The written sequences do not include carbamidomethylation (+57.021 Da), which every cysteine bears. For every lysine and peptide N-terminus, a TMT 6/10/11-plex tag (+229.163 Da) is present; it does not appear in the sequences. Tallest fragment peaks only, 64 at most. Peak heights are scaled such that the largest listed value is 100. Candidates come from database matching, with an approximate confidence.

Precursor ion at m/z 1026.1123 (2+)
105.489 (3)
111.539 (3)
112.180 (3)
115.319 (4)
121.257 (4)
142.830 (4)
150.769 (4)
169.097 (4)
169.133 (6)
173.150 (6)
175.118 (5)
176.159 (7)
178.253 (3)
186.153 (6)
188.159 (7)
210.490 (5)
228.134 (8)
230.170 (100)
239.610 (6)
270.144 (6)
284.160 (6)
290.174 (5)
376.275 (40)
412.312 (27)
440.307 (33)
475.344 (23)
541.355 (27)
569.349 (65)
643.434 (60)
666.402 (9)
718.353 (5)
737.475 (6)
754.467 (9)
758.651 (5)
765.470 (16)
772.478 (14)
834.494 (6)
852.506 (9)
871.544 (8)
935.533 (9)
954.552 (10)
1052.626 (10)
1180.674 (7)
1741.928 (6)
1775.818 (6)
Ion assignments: 230.170: cleaved tag, 569.349: b3, 643.434: y4, 376.275: y1, 440.307: b2, 541.355: a3, 412.312: a2, 475.344: y2, 765.470: b5, 772.478: y5, 1052.626: b8, 852.506: b6, 935.533: b7-H2O, 666.402: b4, 754.467: y5-H2O, 871.544: y6, 228.134: internal VQ, 1180.674: b9, 737.475: a5, 834.494: b6-H2O, 284.160: internal PVS, 169.097: internal PA
Leading candidate: PLEPVSTVQVEPAVK [confident, 99%]
PTMs: only the fixed ones
Formula: C88[13C]8H161N19[15N]2O27
Monoisotopic mass: 2050.2080 Da
Precursor error: +1.0 ppm
Share of listed intensity explained: 81%
Cleavages seen: 11 of 14
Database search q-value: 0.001
Organism: Homo sapiens
Observed mass: 2050.210 Da
Stretches of unproven order: P1-L2, T7-V8, P12-A13

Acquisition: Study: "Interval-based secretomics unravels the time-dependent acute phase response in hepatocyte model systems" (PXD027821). Sample source (organism): Homo sapiens. Conditions of this sample: material: secretome (cell culture supernatant). Digestion protease: trypsin. Measured on Q Exactive.